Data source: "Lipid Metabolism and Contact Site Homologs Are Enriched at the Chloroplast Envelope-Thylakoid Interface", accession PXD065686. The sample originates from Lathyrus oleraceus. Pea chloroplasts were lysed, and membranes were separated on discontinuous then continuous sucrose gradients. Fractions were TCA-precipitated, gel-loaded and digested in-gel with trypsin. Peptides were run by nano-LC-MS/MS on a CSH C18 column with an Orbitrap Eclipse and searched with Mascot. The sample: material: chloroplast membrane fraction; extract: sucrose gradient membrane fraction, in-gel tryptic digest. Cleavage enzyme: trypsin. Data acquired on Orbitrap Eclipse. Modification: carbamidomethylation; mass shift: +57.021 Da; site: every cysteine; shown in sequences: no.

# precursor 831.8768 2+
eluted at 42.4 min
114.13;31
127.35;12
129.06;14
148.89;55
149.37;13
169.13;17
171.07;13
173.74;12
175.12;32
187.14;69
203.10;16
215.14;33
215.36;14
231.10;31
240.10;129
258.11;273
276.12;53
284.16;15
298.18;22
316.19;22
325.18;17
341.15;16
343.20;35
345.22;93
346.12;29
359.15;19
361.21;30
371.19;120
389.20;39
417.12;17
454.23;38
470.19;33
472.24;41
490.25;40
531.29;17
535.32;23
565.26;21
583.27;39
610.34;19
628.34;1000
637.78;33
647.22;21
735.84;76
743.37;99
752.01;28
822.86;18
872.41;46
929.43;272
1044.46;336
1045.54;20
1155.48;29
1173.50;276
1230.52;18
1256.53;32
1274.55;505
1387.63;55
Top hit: SSTITEDGEDPGEGLR (very strong)
Matched intensity: 86% | Cleavages seen: 11 of 15 | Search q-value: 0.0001 | Source protein: Uncharacterized protein (KIW84_030279, A0A9D5AZ73) | Residues: 267-282 | Precursor neutral mass: 1661.739 Da | Stretches of unproven order: S1-T3, G12-E13, G14-L15
Peak assignments: y6 628.34, y12 1274.55, y10 1044.46, y11 1173.50, b3-H2O 258.11, y9 929.43, b4-H2O 371.19, y7 743.37, y3 345.22, y14-H2O²⁺ 735.84, int TI-CO 187.14, y13 1387.63, b3 276.12, y8 872.41, b5-H2O 472.24, b5 490.25, b4 389.20, int PGEGL 454.23, int TI 215.14, y12²⁺ 637.78, y12-H2O 1256.53, y1 175.12, int TE 231.10, a4 361.21, int TED 346.12, y11-H2O 1155.48, int TIT-H2O 298.18, int TIT 316.19, int DGED 417.12, y5 531.29, int PGEG 341.15, int TE-CO 203.10